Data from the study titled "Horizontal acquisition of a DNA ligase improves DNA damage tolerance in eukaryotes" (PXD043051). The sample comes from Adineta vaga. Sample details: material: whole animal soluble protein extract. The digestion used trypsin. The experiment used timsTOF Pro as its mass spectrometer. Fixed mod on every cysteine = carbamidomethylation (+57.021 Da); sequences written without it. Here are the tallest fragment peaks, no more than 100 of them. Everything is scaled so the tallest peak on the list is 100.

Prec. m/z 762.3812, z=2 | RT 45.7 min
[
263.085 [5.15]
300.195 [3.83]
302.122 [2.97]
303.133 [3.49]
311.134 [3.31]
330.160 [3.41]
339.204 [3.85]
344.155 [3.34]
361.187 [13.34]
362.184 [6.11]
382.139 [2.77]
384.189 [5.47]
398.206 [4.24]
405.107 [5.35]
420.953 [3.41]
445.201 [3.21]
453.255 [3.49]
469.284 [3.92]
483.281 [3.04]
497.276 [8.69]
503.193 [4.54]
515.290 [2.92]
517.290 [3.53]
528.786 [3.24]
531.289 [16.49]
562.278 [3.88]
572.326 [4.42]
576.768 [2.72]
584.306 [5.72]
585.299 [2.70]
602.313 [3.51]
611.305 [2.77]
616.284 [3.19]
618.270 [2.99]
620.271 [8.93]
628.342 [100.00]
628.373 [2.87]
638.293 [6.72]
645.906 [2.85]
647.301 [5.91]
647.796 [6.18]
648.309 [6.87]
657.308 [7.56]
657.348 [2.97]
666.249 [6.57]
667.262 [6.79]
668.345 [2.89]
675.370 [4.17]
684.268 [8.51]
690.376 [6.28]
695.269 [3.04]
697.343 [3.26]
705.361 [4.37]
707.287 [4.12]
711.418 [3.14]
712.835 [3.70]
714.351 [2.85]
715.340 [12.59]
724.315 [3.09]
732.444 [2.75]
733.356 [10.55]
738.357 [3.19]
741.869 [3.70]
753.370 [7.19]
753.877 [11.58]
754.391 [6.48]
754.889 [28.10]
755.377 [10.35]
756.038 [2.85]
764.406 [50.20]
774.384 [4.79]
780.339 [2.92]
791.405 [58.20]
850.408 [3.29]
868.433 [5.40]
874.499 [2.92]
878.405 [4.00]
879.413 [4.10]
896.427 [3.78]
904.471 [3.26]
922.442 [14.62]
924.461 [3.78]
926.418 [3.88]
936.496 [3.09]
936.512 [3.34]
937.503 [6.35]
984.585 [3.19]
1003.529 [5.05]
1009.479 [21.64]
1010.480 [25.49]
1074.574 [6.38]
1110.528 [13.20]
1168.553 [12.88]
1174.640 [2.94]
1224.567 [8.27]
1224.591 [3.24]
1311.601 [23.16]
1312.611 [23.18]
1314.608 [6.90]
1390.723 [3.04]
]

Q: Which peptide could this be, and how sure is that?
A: {"VLSGGTSMYPGIADR": "99%"}

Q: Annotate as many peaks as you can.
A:
- 628.342: y6
- 791.405: y7
- 1010.480: y9 isotope
- 1312.611: y13 isotope
- 1311.601: y13
- 1009.479: y9
- 531.289: y5
- 922.442: y8
- 361.187: y3
- 1110.528: y10
- 715.340: b8-H2O
- 753.877: precursor-NH3++
- 733.356: b8
- 497.276: b6-H2O
- 1224.567: y12
- 753.370: precursor-H2O++
- 647.796: y13-NH3++
- 647.301: y13-H2O++
- 584.306: b7-H2O
- 774.384: y7-NH3
- 705.361: a8
- 879.413: b9-H2O isotope
- 878.405: b9-H2O
- 339.204: b4-H2O
- 300.195: b3
- 896.427: b9
- 602.313: b7
- 303.133: internal-SGGT
- 344.155: y3-NH3
- 515.290: b6

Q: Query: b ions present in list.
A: b3, b6, b7, b8 and b9.